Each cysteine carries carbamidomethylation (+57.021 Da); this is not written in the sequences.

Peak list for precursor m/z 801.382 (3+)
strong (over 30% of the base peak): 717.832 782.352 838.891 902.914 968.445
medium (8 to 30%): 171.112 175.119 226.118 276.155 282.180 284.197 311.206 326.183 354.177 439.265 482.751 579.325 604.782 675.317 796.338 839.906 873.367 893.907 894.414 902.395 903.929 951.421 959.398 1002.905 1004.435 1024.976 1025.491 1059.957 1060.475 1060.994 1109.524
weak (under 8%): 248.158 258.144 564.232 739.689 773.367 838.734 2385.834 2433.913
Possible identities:
1. GAGPAIMQLEPEEDNRDGYAIR, probability 0.90
Mods: none | Molecular formula: C101H160N30O36S | Bond coverage: 11 of 21 | Protein match: Activator of nitric oxide reductase (BATR1942_08360, A0ABM5LXD0) | Position in protein: 514-535 | Organism: Bacillus atrophaeus | Precursor neutral mass: 2401.124 Da
Peak annotations: 175.119 (y_1) | 579.325 (y_5) | 482.751 (y_8(2+)) | 604.782 (y_10(2+)) | 717.832 (y_12(2+)) | 782.352 (y_13(2+)) | 838.891 (y_14(2+)) | 902.914 (y_15(2+)) | 968.445 (y_16(2+)) | 1024.976 (y_17(2+)) | 739.689 (y_19(3+)) | 354.177 (b_5) | 893.907 (y_15-H2O(2+)) | 894.414 (y_15-NH3(2+)) | 326.183 (a_5) | 226.118 (int(AGP)) | 282.180 (int(PAI))

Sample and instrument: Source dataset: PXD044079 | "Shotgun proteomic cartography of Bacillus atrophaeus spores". Derived from Bacillus atrophaeus ATCC 9372. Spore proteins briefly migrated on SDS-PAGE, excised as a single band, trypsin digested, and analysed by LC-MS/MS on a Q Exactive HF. Sample details: strain: ATCC 9372; material: spores; extract: SDS-PAGE single band, trypsin digest. Protein digestion was performed with trypsin. The measurements were made on Q Exactive HF.